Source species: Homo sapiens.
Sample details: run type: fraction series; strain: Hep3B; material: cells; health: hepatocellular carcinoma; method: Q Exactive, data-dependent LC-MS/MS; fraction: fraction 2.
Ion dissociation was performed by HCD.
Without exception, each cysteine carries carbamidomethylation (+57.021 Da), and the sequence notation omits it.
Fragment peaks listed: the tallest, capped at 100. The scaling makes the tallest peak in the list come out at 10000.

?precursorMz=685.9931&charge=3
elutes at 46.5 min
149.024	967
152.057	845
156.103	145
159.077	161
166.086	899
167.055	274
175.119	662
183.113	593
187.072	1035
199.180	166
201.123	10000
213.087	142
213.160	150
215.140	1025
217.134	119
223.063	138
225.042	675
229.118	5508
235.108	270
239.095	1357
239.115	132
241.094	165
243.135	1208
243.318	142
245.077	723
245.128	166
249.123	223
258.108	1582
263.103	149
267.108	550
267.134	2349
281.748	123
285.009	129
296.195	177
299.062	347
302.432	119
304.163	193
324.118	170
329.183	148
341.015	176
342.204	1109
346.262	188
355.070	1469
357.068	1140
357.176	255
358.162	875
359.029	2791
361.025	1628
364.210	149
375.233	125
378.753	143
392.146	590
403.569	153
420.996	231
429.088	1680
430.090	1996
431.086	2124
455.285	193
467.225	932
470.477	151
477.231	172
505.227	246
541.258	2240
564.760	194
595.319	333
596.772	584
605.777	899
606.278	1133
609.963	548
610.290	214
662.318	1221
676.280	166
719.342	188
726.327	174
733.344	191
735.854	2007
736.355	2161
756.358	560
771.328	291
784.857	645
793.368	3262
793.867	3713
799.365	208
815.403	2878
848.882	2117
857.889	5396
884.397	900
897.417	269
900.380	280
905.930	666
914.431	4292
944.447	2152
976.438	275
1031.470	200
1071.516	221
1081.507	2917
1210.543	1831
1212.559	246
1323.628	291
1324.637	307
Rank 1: DLLEDFLEHEGYKYER
Estimated probability: 0.99
PTMs: none; Calculated monoisotopic mass: 2054.9585 Da; Mass error: -0.5 ppm; Share of listed intensity explained: 67%; Bonds covered: 13 of 15; Source protein: Chromodomain-helicase-DNA-binding protein 4 (CHD4, Q14839); Residues: 1080-1095; Protein's organism: Homo sapiens; Precursor neutral mass: 2054.957 Da
Assigned peaks:
mz,ion
175.119,y1
304.163,y2
467.225,y3
595.319,y4
815.403,y6
944.447,y7
1081.507,y8
541.258,y8(2+)
1210.543,y9
605.777,y9(2+)
1323.628,y10
662.318,y10(2+)
735.854,y11(2+)
793.368,y12(2+)
857.889,y13(2+)
914.431,y14(2+)
229.118,b2
342.204,b3
733.344,b6
596.772,y9-18(2+)
784.857,y12-17(2+)
848.882,y13-18(2+)
201.123,a2
159.077,int. EG-28
187.072,int. EG
215.140,int. LE-28
235.108,int. DF-28
239.115,int. EH-28
243.135,int. LE
245.077,int. ED
263.103,int. DF
267.108,int. EH
358.162,int. LED
392.146,int. EDF
505.227,int. LEDF
606.278,y9(2+)+i
736.355,y11(2+)+i
793.867,y12(2+)+i
1324.637,y10+i